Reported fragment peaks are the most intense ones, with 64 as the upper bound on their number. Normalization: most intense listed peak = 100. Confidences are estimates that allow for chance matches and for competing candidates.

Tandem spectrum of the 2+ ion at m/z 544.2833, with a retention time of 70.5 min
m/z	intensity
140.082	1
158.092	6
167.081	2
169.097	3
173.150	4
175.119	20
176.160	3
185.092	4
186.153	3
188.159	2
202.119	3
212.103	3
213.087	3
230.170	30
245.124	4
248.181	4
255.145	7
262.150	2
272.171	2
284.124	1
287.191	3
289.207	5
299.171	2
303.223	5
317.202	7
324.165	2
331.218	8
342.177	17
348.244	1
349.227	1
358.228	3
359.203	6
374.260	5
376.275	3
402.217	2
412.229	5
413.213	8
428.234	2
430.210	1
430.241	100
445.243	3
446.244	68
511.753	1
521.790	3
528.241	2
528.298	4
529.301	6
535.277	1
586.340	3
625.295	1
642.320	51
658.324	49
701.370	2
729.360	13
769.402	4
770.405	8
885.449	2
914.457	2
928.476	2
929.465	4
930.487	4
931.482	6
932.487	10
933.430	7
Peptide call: (tmt)-TDPDAPSR
Probability correct: 99%
Alternatives: nothing close
Chemical formula: C42[13C]4H75N12[15N]O17 | Calculated mass: 1086.5508 Da | Explained intensity: 75% | Bond coverage: 6 of 7 | Species: Homo sapiens | Precursor neutral mass: 1086.552 Da | Cleavage: one end was not made by the enzyme | Stretches of unproven order: P3-D4
Fragment matches: y1-NH3 158.092, int. PS-H2O 167.081, int. AP 169.097, y1 175.119, int. PS 185.092, int. DP 213.087, whole tag 230.170, y2-NH3 245.124, y2 262.150, int. PDA 284.124, a1 303.223, b1 331.218, y3-NH3 342.177, y3 359.203, y4-H2O 412.229, y4-NH3 413.213, b2-H2O 428.234, y4 430.241, b2 446.244, y5-NH3 528.241, precursor-H2O^2 535.277, y6-NH3 625.295, y6 642.320, b4 658.324, a5 701.370, b5 729.360

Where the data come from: The sample was taken from Homo sapiens. Experimental condition: material: lung tissue; clinical group: never-smoker lung adenocarcinoma without EGFR or ALK alteration; extract: tryptic peptides, high-pH reversed-phase fraction, global proteome; fraction: 1. Digestion of the proteins employed trypsin. Precursors were fragmented using HCD; instrument: Q Exactive.